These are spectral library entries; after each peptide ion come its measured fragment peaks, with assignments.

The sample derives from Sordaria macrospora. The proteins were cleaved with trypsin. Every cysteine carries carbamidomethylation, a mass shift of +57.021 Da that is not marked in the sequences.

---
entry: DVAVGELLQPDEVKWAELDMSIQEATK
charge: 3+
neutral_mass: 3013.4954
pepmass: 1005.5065
mz: [286.140,2631.313,2091.013,215.103,2201.058,1521.726,2445.238,1335.645,1022.481,2091.037,907.458,1264.607,684.357,776.416,300.155,1650.825,441.198,1135.565,571.271,2730.348,576.300,1167.080,448.240,826.413,385.206,319.198,1649.802,342.129,1166.590,569.290,399.224,1068.524,797.445,248.160,689.377,1749.863,755.367,698.360,1045.514,955.455,909.451,241.118,956.443,1401.686,798.433,1137.556,242.149,1183.550,731.287,1288.122,640.360,585.288,1307.636,2183.005,357.215,2088.981,1110.548,1295.620,656.353,559.273,512.307,737.368,453.161,413.243,543.276,227.175,1167.564,541.292,354.203,558.290,682.347,583.341,2091.979,343.164,1314.601,1102.507,1247.586,1497.715,1110.029,213.081,926.506,357.172,272.160,553.253,1037.494,472.200,666.343,639.337,660.247,628.347,997.474,680.356,1287.644,470.263,355.239,925.485,778.406,245.076,1367.694,866.412]
I: [1000,942,777,665,628,359,337,333,286,286,254,248,221,214,213,201,190,187,177,176,160,160,125,124,121,104,103,102,90,87,86,85,83,80,74,70,70,69,68,66,65,59,57,54,53,53,52,50,50,48,48,48,47,42,42,41,41,40,39,39,39,36,34,34,33,32,32,30,28,28,27,27,26,25,25,25,23,23,22,22,22,22,21,21,21,21,21,21,20,19,19,18,18,18,18,18,18,17,17,17]
ion: ["b3",null,null,"b2","y19-NH3","y13",null,"y12","y9","b19-NH3","y8","y11","b7","y7","int(GEL)",null,"int(PDEV)","y10","b6",null,"y5",null,"y4",null,"b4","y3",null,"int(PDE)",null,"int(PDEVK)","int(VGEL)",null,"b8","y2","y6",null,"int(PDEVKW)",null,"y18^2",null,null,null,null,null,null,null,"int(LQ)",null,null,null,null,null,null,null,"a4",null,null,null,null,"y5-NH3",null,null,null,null,"a6","int(LL)",null,null,null,"y5-H2O",null,null,null,null,null,null,"y11-NH3",null,null,null,null,null,null,null,null,null,"b7-H2O",null,null,null,null,null,null,null,null,null,null,"int(DE)",null,null]
Confidence in the match: very high, 99%

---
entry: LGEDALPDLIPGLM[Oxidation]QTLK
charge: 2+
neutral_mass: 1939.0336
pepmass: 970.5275
mz: [1341.744,903.495,1277.745,839.495,486.218,300.155,571.308,554.281,458.224,599.302,1342.730,1016.579,326.171,415.182,441.198,373.136,1129.665,468.208,439.254,302.098,483.246,440.213,187.071,924.470,952.589,553.297,413.240,1454.808,581.294,1323.714,1065.667,185.129,885.483,397.170,510.253,1278.727,636.336,411.260,1244.690,357.175,757.388,213.087,482.259,1195.629,470.261,136.073,272.161,552.337,384.177,739.378,821.486,171.113,853.434,183.113,255.135,543.258,345.140,227.175,489.302,492.244,526.286,147.113,811.375,316.115,369.174,411.185,298.212,572.339,1259.734,1037.547,775.397,981.495,644.305,738.395,497.253,886.463,906.452,1390.810,749.417,452.253,383.189,239.175,625.312,806.427,626.296,211.143,896.475,548.269]
I: [1000,922,507,380,250,151,130,125,115,114,103,99,98,92,89,84,75,74,66,65,61,61,52,52,50,49,47,44,43,43,42,41,41,39,39,38,38,36,34,34,30,30,28,28,27,25,25,24,24,24,23,23,23,23,22,22,21,20,19,19,18,18,18,17,17,16,16,16,15,14,13,13,13,13,13,13,12,12,11,11,11,11,11,11,10,10,10,10]
ion: ["y12","y8","y12-CH4SO","y8-CH4SO","b5","b3","a6",null,"a5","b6",null,"y9","int(LPD)","b4",null,"int(GEDA)","y10","b5-H2O","int(LPDL)","int(GED)",null,null,"int(GE)","b9",null,null,null,null,"b6-H2O",null,"y10-CH4SO","int(AL)",null,"b4-H2O",null,null,"y5",null,"y11",null,null,"int(PD)",null,null,null,null,"a3",null,null,null,null,"b2",null,null,null,"int(PGLM[Oxidation]Q)",null,"int(LI)","y4",null,null,"y1","b8","int(EDA)",null,null,null,"y5-CH4SO",null,"b10",null,null,"int(PGLM[Oxidation]QT)",null,null,"y8-NH3","b9-H2O",null,"y6",null,null,null,null,null,null,"int(LP)","a9",null]
Confidence in the match: very high, 99%

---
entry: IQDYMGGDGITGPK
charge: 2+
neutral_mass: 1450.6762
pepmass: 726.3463
mz: [1211.543,801.410,796.419,242.149,1025.471,932.450,357.177,1096.516,961.474,131.118,402.234,572.339,244.093,1210.543,225.123,301.187,297.119,276.166,315.130,744.389,136.075,199.180,407.156,661.299,492.246,1322.567,240.098,382.207,1095.507,143.118,227.176,244.165,129.102,1226.612,208.096,909.496,526.287,1097.567,340.149,687.363,513.240,279.098,226.155,424.217,390.131,778.403,1193.516,258.109,413.204,226.082,410.138,129.066,508.275,710.343,1192.513,214.154,120.081,668.321,395.192,1131.560,694.914,147.113,101.069,227.065,300.120,251.102,520.240,699.365,296.198,445.169,1212.528,996.536,373.209,558.253,474.250,104.053,750.313,364.199,783.387,934.445,547.281,400.222,356.220,126.468,544.301,193.098,175.119,372.184,295.111,585.297,280.165,515.311,471.265,503.222,639.369,409.280,126.487,1339.595,155.082,701.320]
I: [1000,809,660,474,446,434,425,399,374,318,270,260,230,204,194,187,177,160,143,141,138,132,129,108,104,104,99,97,90,80,76,73,68,68,67,63,61,59,52,50,48,48,46,46,45,44,43,42,42,41,40,39,39,37,36,36,36,36,34,32,32,31,31,30,29,28,26,26,24,24,23,22,21,21,21,20,20,19,19,18,18,17,17,17,17,17,16,16,16,15,15,15,15,14,14,14,14,14,13,13]
ion: [null,"y9",null,"b2",null,"y10","b3",null,null,null,"y4","y6",null,"y12","b2-NH3","y3",null,null,null,"y8","immonium Y",null,"int(QDY)",null,"a4",null,null,null,"y11",null,null,"y2","y1-H2O",null,null,null,null,null,"b3-NH3","y7",null,null,"y2-H2O",null,null,null,"y12-NH3",null,null,null,"int(DYM)",null,null,null,null,"a2",null,null,null,null,null,"y1",null,null,null,null,"b4",null,null,null,null,null,null,null,null,"immonium M",null,null,null,null,null,null,null,null,null,null,null,null,null,null,null,null,null,null,null,null,null,null,null,null]
Confidence in the match: very high, 99%

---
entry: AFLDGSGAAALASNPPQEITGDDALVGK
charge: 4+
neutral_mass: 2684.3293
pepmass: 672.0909
mz: [1439.725,875.446,774.398,452.213,191.117,219.113,861.412,204.134,790.372,303.203,1342.663,988.529,323.171,843.390,772.360,717.371,643.299,487.323,719.331,602.345,565.297,1117.559,355.161,416.285,1137.538,974.489,226.119,711.363,573.253,1024.456,1236.588,332.195,953.419,424.216,666.344,371.239,837.401,838.390,472.204,648.318,625.295,827.421,714.343,273.119,644.315,185.125,701.324,202.081,212.138,975.473,1228.602,724.329,1614.060,442.158,555.244,809.415,707.293,530.219,1440.707,415.190,300.154,397.178,696.333,447.221,512.208,537.299,368.192,653.284,460.171,444.212,891.397,908.446,659.383,382.858,674.321,601.247,287.175,389.133,215.138,288.082,274.103,469.245,414.227,271.139,195.113]
I: [1000,797,540,496,391,362,288,285,254,193,184,174,145,143,120,105,99,95,95,92,91,90,88,79,76,68,68,68,66,64,64,63,63,61,53,53,46,45,44,42,42,41,39,38,38,37,36,36,35,35,33,32,32,31,31,31,31,31,29,29,29,29,28,26,24,22,22,22,22,21,21,21,20,20,19,19,19,19,19,18,18,18,16,15,14]
ion: ["y14","y9","y8","int(PPQE)","a2","b2","b10","y2","b9","y3","y13","y10","int(PPQ)","b10-H2O","b9-H2O","y7",null,"y5","b8","y6","int(PPQEI)","y11","int(PQE)","y4",null,"b11","int(PQ)","y14-H2O^2",null,null,null,"b3",null,null,"int(PPQEIT)",null,null,null,null,null,null,null,null,"int(ASN)",null,null,"b8-H2O","int(SN)",null,null,"b14-H2O",null,null,null,null,null,null,null,"b16",null,"int(DAL)",null,null,"b4",null,null,null,null,null,null,null,null,null,null,null,null,null,null,"int(IT)","int(GDD)","int(TGD)",null,null,"int(GAAA)","int(PP)"]
Confidence in the match: very high, 99%

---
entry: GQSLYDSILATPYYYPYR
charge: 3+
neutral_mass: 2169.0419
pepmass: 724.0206
mz: [1021.479,761.360,924.418,598.297,233.128,543.326,186.087,656.404,435.234,1122.515,1099.591,261.123,1175.531,272.174,171.112,1194.549,175.118,169.097,183.149,201.123,169.060,1144.591,186.123,298.139,255.110,424.186,1307.630,1193.560,1306.627,273.119,1289.619,864.401,173.128,201.086,286.138,418.205,1288.641,1230.556,317.173,214.118,2183.730,268.167,279.097,252.135,374.148,197.128,498.252,1834.434,199.108,602.257,229.118,270.142,173.092,714.319,260.104,557.263,572.809,770.363,169.133,701.315,647.267,829.378,581.263,242.148,199.179,766.947,368.191,366.131,155.118,158.093,255.143,465.245,275.206,329.146,200.138,216.097,202.082,152.034,299.138]
I: [1000,320,232,214,168,160,150,141,140,122,117,106,100,96,93,86,86,83,82,82,81,72,71,67,63,62,56,55,55,52,49,47,39,39,38,35,35,34,33,31,31,30,30,29,29,29,28,28,27,27,27,26,25,25,24,24,23,22,22,22,21,21,20,20,20,20,19,19,19,19,18,17,17,16,16,16,14,14,11]
ion: ["y7","y5","y6","y4","int(PY-CO)",null,"b2",null,"y3","y8",null,"int(PY)",null,null,"int(TP-CO)",null,"y1",null,null,"int(SL)","b2-NH3",null,null,null,"b3-H2O","int(PYY)","y10+i","y9","y10","b3","y10-NH3","b8","int(SL-CO)",null,null,"y3-NH3","y10-H2O",null,null,null,null,null,"int(YD)","int(ATP-H2O)",null,null,null,null,"int(TP)",null,null,"int(ATP)","int(AT)",null,null,null,null,null,null,null,"b6-NH3",null,"y4-NH3",null,null,null,"b4-H2O","int(YDS)",null,"a2",null,null,null,null,null,"int(QS)",null,null,null]
Confidence in the match: very high, 98%

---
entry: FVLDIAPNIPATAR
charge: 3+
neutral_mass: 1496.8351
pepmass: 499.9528
mz: [515.294,258.150,212.102,418.240,219.149,120.081,839.472,475.254,659.378,247.143,546.292,347.203,175.119,586.412,498.266,342.202,588.340,141.102,628.376,229.117,169.097,325.186,742.420,280.164,447.223,560.315,822.446,300.156,297.191,270.144,413.235,201.123,870.467,215.139,431.265,328.186,283.138,814.454,799.437,667.384,420.240,528.284,512.309,910.506,497.281,314.170,614.353,927.540,367.208,631.378,360.228,330.175,318.180,249.144,332.197,296.160,571.325,341.181,158.092,396.227,359.171,167.081,173.092,376.186,543.321,627.408,368.227]
I: [1000,216,181,172,155,141,129,97,91,87,72,72,72,57,42,41,40,40,39,35,35,35,33,33,29,29,27,26,26,24,23,23,23,21,21,20,20,19,19,19,19,19,19,19,18,18,17,17,17,16,16,16,16,15,15,15,13,13,13,13,12,12,12,12,11,11,11]
ion: ["y5","y5^2","int(PN)","y4","a2","immonium F","y8","b4","b6","b2",null,"y3","y1",null,"y5-NH3","int(LDI)","b5","int(AP-CO)","y6","int(LD)","int(AP)","int(PNI)","y7",null,null,null,"y8-NH3","int(DIA)",null,"int(PAT)",null,"int(LD-CO)","b8",null,null,"int(VLD)","int(APN)",null,null,null,"y8^2",null,null,"y9","y5-H2O",null,null,null,null,"a6","b3","y3-NH3",null,"y5-H2O^2",null,null,null,"int(PATA)","y1-NH3","int(IAPN)",null,null,"int(AT)",null,null,null,null]
Confidence in the match: very high, 99%